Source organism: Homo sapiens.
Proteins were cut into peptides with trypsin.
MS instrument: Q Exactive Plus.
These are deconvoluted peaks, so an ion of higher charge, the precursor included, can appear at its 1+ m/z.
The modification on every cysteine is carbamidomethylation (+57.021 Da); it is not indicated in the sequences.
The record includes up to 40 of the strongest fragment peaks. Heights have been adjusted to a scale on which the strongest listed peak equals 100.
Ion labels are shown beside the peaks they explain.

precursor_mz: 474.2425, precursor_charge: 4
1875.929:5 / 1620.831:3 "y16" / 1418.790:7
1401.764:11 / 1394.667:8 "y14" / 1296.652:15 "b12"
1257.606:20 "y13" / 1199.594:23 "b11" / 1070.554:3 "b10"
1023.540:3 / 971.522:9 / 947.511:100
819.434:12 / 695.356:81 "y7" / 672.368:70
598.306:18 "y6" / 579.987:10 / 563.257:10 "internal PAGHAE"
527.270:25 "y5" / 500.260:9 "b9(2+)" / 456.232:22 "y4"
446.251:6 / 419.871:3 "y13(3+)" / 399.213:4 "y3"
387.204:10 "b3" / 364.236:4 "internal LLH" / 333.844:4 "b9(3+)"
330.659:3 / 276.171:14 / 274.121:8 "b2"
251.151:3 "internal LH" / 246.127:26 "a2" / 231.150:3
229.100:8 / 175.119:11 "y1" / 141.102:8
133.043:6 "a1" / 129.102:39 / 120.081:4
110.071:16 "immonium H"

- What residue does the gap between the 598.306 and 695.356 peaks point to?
  They sit 97.050 apart, and that matches proline (P) (residue mass 97.053).

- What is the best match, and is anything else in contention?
  CLLLHPAGHAEPAAGSHR - firm